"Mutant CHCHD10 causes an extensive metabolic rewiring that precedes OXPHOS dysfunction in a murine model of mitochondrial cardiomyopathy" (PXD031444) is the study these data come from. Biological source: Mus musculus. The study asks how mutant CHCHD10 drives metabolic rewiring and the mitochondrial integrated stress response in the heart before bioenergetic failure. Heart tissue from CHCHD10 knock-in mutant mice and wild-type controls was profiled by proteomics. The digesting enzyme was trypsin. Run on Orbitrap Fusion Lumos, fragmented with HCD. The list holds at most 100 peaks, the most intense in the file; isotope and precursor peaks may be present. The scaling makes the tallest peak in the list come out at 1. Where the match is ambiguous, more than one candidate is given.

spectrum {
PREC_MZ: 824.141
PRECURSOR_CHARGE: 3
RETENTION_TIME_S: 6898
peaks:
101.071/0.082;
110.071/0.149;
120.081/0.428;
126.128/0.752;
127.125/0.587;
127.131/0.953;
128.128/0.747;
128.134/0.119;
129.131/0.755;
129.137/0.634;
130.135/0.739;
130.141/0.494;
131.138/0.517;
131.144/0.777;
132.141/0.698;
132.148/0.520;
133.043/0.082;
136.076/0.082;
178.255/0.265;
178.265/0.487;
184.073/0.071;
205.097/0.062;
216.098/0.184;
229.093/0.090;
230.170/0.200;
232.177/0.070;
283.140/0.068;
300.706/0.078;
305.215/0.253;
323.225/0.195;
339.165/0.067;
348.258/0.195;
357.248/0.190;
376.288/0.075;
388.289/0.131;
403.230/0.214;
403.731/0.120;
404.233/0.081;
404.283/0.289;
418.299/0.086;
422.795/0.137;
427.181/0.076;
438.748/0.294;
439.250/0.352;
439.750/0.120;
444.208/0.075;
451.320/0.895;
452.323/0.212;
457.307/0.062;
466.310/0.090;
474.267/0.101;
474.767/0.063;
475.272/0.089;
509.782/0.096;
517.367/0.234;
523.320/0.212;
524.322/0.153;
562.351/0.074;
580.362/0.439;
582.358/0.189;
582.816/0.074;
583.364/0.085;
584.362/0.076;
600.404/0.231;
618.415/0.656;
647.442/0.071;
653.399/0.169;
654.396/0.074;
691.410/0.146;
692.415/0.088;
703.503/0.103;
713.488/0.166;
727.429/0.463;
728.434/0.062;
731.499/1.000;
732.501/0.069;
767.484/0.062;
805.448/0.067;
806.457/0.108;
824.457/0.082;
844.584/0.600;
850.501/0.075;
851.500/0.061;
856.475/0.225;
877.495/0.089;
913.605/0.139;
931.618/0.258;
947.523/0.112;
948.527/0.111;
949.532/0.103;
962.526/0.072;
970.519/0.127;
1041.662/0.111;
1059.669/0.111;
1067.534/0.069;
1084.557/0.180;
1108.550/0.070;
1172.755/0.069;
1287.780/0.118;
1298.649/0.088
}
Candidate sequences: {"(tmtpro)-VLTLLSQIDVNNEFEK(tmtpro)": "high"}
Mods: a TMTpro tag on the N-terminus and a TMTpro tag on K16; Molecular formula: C99[13C]14H186N22[15N]4O34; Calculated monoisotopic mass: 2469.3976 Da; Share of listed intensity explained: 71%; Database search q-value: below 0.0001; Residues the ladder does not order: none
Fragment ions: 451.320 is y(1); 580.362 is y(2); 727.429 is y(3); 856.475 is y(4); 970.519 is y(5); 1084.557 is y(6); 1298.649 is y(8); 404.283 is b(1); 517.367 is b(2); 618.415 is b(3); 731.499 is b(4); 844.584 is b(5); 931.618 is b(6); 1059.669 is b(7); 1172.755 is b(8); 1287.780 is b(9); 562.351 is y(2)-H2O; 1067.534 is y(6)-NH3; 600.404 is b(3)-H2O; 713.488 is b(4)-H2O; 913.605 is b(6)-H2O; 1041.662 is b(7)-H2O; 376.288 is a(1); 703.503 is a(4); 216.098 is int. SQ; 229.093 is int. NN; 444.208 is int. SQID; 101.071 is imm Q; 120.081 is imm F; 305.215 is whole tag; 126.128 is reporter; 127.125 is reporter; 127.131 is reporter; 128.128 is reporter; 128.134 is reporter; 129.131 is reporter; 129.137 is reporter; 130.135 is reporter; 130.141 is reporter; 131.138 is reporter; 131.144 is reporter; 132.141 is reporter; 132.148 is reporter; 452.323 is y(1) M+1; 728.434 is y(3) M+1; 732.501 is b(4) M+1
Likely co-fragmented peptide: (tmtpro)-AFPANAAC(cam)FLGFEIAMK(tmtpro), charge 3, m/z 822.78; its peaks: 523.320 is b(2); 582.358 is y(2); 653.399 is y(3); 691.410 is b(4); 805.448 is b(5); 947.523 is b(7)